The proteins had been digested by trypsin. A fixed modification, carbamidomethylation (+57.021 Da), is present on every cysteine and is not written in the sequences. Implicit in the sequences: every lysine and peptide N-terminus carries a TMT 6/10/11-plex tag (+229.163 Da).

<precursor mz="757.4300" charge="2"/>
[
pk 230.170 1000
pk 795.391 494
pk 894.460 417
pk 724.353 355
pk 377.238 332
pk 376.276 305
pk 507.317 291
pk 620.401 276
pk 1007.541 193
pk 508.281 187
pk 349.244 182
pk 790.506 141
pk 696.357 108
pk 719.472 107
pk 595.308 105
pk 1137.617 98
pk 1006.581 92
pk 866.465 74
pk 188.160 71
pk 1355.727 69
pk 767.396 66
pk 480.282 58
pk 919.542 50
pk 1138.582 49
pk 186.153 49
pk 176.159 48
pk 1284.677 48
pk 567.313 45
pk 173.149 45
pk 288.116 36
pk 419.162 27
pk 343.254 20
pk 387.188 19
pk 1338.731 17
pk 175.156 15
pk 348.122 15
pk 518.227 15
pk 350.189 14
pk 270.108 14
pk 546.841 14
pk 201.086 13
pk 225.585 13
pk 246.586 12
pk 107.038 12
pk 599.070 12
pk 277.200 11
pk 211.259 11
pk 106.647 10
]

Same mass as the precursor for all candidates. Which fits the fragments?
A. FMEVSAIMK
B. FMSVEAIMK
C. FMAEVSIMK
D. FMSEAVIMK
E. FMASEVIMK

FMSEAVIMK, labeled D.

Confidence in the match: 0.99
Assignments: 376.276 (y1), 507.317 (y2), 620.401 (y3), 719.472 (y4), 790.506 (y5), 919.542 (y6), 1006.581 (y7), 1137.617 (y8), 377.238 (b1), 508.281 (b2), 595.308 (b3), 724.353 (b4), 795.391 (b5), 894.460 (b6), 1007.541 (b7), 1138.582 (b8), 349.244 (a1), 480.282 (a2), 567.313 (a3), 696.357 (a4), 767.396 (a5), 866.465 (a6), 201.086 (int. EA), 348.122 (int. MSE), 387.188 (int. SEAV), 419.162 (int. MSEA), 230.170 (whole tag)